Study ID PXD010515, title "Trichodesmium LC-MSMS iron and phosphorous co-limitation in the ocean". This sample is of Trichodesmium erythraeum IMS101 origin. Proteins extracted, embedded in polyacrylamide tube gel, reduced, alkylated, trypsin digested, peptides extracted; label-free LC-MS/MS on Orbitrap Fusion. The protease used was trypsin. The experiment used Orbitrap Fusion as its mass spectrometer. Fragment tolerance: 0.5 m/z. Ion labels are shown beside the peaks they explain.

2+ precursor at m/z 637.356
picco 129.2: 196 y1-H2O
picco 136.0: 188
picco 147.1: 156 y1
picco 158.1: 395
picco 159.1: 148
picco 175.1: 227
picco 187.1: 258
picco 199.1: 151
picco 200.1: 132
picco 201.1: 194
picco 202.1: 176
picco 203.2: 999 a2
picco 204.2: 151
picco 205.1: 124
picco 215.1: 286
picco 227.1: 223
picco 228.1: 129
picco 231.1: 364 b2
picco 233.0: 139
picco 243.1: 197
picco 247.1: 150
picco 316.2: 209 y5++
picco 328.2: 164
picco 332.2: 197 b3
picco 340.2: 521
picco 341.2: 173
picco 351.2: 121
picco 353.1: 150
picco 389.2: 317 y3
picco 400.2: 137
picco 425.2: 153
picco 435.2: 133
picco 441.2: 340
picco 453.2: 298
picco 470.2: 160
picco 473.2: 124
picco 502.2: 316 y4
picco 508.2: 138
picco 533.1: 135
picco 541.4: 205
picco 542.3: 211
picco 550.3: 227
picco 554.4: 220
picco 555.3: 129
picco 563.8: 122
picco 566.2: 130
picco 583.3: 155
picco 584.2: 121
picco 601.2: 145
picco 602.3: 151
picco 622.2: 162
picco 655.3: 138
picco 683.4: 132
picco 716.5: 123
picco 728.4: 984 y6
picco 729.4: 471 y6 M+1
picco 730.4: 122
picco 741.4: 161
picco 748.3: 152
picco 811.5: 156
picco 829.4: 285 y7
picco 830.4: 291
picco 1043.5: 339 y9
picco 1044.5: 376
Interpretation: MVTLTPEIIEK (secure)
Share of listed intensity explained: 33%
Cleavages seen: 8 of 10
From protein: Peptidase S1 and S6, chymotrypsin/Hap (Tery_4416, Q10WH0)
Protein's organism: Trichodesmium erythraeum
Measured neutral mass: 1272.697 Da